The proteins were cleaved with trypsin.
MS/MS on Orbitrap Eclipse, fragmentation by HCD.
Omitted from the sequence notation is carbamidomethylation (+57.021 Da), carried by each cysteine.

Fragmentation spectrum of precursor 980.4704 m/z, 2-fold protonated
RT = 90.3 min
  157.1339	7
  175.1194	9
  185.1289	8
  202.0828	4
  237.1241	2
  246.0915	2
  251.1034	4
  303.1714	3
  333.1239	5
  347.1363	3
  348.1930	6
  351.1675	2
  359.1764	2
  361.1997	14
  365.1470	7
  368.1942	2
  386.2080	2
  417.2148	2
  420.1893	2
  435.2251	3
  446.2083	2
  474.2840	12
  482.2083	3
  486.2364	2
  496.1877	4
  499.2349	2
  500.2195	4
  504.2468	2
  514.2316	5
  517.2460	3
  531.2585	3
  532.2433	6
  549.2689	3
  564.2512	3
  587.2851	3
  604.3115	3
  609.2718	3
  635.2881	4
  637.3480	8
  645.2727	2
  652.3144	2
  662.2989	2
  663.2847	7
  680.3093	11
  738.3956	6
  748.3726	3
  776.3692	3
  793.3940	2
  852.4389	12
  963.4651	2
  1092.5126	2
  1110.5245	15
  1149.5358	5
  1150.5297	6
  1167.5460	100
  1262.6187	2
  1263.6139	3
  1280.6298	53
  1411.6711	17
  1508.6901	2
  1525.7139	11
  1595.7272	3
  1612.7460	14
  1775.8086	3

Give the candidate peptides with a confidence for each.
ALYSNMLGEENTYLWR, 0.99

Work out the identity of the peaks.
157.1339 a2+, 175.1194 y1+, 185.1289 b2+, 202.0828 internal SN, 246.0915 internal NM, 251.1034 internal YS, 333.1239 internal SNM, 347.1363 internal YSN-H2O, 348.1930 b3+, 359.1764 internal NML, 361.1997 y2+, 365.1470 internal YSN, 417.2148 b4-H2O+, 435.2251 b4+, 446.2083 internal SNML, 474.2840 y3+, 496.1877 internal YSNM, 531.2585 b5-H2O+, 532.2433 b5-NH3+, 549.2689 b5+, 637.3480 y4+, 652.3144 a6+, 662.2989 b6-H2O+, 663.2847 b6-NH3+, 680.3093 b6+, 738.3956 y5+, 776.3692 b7-NH3+, 793.3940 b7+, 852.4389 y6+, 963.4651 y7-H2O+, 1092.5126 y8-H2O+, 1110.5245 y8+, 1149.5358 y9-H2O+, 1150.5297 y9-NH3+, 1167.5460 y9+, 1262.6187 y10-H2O+, 1263.6139 y10-NH3+, 1280.6298 y10+, 1411.6711 y11+, 1508.6901 y12-NH3+, 1525.7139 y12+, 1595.7272 y13-NH3+, 1612.7460 y13+, 1775.8086 y14+

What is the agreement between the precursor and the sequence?
By calculation the m/z is 980.4671, which means an error of +3.4 ppm.